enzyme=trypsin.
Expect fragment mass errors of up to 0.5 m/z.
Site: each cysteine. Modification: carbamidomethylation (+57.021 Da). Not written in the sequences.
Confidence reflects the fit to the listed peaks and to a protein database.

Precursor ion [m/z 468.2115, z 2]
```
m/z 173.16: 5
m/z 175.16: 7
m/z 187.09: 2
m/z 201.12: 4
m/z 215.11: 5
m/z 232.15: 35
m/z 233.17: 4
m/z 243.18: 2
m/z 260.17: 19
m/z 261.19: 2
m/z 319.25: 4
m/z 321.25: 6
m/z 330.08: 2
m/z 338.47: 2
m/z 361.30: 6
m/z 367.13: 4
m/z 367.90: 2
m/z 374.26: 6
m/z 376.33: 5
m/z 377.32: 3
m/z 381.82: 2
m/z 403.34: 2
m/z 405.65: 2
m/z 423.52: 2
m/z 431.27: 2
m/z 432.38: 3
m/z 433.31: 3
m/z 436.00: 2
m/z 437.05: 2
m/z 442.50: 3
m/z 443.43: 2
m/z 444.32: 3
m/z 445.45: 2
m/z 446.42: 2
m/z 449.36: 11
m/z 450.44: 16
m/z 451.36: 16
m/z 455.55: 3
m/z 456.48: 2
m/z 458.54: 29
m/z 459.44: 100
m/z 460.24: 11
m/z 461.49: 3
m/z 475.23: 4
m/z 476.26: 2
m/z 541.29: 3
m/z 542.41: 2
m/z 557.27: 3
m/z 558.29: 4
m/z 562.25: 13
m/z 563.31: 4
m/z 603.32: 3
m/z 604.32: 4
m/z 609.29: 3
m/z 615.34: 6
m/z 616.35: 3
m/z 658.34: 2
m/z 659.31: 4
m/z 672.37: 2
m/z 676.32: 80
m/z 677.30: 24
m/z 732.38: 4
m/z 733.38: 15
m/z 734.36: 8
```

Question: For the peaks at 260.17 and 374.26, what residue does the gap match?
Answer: The gap is 114.09, which matches asparagine (N), residue mass 114.04.

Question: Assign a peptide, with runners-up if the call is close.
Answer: CVNSNWR
Certainty: 0.99

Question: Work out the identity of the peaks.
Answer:
175.16 y1
232.15 a2
260.17 b2
361.30 y2
374.26 b3
459.44 precursor-H2O++
475.23 y3
476.26 y3 M+1
557.27 b5-H2O
558.29 b5-NH3
562.25 y4
563.31 y4 M+1
659.31 y5-NH3
676.32 y5
677.30 y5 M+1
733.38 a6

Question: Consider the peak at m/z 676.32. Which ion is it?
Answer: At m/z 676.32 the ion is y5, which denotes the last 5 residues (NSNWR), charge 1+.

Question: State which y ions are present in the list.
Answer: y1, y2, y3, y4 and y5.

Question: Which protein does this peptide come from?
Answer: Fibropellin-1 (A0A8W8JHD7), residues 182 to 188 (shared; other genes: 2).

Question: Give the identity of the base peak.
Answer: The peak at m/z 459.44 is the ion precursor-H2O++, which here means the whole peptide after loss of water.